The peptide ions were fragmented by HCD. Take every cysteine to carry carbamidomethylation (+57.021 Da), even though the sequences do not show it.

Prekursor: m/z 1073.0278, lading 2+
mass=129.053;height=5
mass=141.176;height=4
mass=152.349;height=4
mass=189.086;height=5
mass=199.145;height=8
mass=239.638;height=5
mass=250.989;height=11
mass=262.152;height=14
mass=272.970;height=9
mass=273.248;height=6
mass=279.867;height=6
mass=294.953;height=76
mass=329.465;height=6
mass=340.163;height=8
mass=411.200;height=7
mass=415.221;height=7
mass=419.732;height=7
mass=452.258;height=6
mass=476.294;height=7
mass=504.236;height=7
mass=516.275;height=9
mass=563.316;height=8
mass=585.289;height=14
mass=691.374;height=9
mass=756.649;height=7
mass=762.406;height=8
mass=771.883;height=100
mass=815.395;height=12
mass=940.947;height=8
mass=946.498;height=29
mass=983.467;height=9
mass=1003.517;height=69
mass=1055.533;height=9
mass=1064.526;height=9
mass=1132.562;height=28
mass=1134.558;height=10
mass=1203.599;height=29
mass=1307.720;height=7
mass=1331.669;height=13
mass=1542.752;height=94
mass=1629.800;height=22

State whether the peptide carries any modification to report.
No, nothing to report.

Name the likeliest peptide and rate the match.
VVTDTSPGGGAAEGPSAQSTISR [0.99]

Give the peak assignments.
262.152	y2
563.316	y5
691.374	y6
762.406	y7
946.498	y9
1003.517	y10
1132.562	y11
1203.599	y12
1331.669	y14
1542.752	y17
771.883	y17++
1629.800	y18
815.395	y18++
199.145	b2
415.221	b4
516.275	b5
585.289	b6-H2O
1064.526	precursor-NH3++
189.086	int. TS
340.163	int. PGGGA
411.200	int. PGGGAA

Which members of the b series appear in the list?
b2, b4 and b5.